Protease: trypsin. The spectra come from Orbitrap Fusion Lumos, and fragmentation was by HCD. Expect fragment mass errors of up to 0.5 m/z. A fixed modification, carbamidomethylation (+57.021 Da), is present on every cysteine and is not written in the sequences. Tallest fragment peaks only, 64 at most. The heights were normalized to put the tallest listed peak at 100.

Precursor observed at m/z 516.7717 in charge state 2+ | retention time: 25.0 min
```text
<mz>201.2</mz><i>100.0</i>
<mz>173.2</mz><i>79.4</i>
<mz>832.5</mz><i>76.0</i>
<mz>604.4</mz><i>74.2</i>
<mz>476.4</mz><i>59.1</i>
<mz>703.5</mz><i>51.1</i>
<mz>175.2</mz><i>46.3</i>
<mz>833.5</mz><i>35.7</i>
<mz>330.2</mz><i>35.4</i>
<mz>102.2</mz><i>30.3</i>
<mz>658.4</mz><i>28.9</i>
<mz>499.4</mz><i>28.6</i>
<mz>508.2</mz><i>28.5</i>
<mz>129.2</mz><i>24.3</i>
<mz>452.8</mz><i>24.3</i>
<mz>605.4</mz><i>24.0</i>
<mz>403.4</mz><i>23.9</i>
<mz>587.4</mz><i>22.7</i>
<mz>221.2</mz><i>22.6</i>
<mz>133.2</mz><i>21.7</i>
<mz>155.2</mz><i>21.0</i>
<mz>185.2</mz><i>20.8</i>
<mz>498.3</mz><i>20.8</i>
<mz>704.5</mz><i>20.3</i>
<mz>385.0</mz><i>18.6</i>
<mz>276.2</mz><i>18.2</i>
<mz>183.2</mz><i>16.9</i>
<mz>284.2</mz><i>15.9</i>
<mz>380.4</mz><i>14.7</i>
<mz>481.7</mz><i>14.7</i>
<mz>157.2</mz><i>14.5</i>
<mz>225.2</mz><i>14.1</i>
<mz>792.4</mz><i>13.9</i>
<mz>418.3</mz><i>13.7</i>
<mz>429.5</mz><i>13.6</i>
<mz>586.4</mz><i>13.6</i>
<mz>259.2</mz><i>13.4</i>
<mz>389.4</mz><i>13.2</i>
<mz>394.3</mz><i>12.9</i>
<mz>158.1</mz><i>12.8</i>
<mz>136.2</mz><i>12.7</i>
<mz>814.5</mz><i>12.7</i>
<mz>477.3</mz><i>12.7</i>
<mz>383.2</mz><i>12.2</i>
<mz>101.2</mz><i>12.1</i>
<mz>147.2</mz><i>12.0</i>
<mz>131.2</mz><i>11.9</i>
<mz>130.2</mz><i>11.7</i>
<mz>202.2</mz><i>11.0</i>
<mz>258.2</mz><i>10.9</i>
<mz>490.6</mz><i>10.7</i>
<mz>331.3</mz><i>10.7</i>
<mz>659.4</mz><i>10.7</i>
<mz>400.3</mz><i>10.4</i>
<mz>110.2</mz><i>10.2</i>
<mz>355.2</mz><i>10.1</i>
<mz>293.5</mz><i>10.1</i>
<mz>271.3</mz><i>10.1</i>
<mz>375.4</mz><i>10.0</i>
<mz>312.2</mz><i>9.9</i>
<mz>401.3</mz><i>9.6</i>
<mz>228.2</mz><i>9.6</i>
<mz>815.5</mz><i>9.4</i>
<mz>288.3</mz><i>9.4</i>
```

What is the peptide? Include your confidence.
AEEVQSTIR (confidence 0.99)

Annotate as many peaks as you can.
y1-H2O at 157.2, a2 at 173.2, y1 at 175.2, b2-H2O at 183.2, b2 at 201.2, y2-NH3 at 271.3, y2 at 288.3, b3-H2O at 312.2, b3 at 330.2, y3 at 389.4, y4 at 476.4, y4 iso1 at 477.3, y5-H2O at 586.4, y5-NH3 at 587.4, y5 at 604.4, y5 iso1 at 605.4, y6 at 703.5, y6 iso1 at 704.5, y7-H2O at 814.5, y7 at 832.5, y7 iso1 at 833.5